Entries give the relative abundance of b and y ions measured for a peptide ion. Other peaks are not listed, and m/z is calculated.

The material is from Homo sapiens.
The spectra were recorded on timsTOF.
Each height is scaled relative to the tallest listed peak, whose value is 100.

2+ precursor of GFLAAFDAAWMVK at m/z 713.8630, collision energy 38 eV
205.10 | 19% = b2
246.18 | 10% = y2
318.18 | 100% = b3
377.22 | 41% = y3
389.22 | 32% = b4
460.26 | 10% = b5
563.30 | 71% = y4
607.32 | 15% = b6
634.34 | 50% = y5
705.38 | 24% = y6
722.35 | 10% = b7
793.39 | 8% = b8
820.40 | 62% = y7
864.43 | 14% = b9
967.47 | 93% = y8
1038.51 | 64% = y9
1050.50 | 17% = b10
1109.54 | 43% = y10
1222.63 | 19% = y11

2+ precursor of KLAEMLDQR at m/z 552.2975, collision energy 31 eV
303.18 | 90% = y2
418.20 | 44% = y3
531.29 | 36% = y4
573.31 | 24% = b5
662.33 | 41% = y5
791.37 | 46% = y6
801.42 | 50% = b7
862.41 | 100% = y7
975.49 | 21% = y8

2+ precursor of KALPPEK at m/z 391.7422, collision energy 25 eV
276.16 | 100% = y2
313.22 | 72% = b3
373.21 | 49% = y3
470.26 | 37% = y4
583.34 | 81% = y5
636.37 | 49% = b6
654.38 | 84% = y6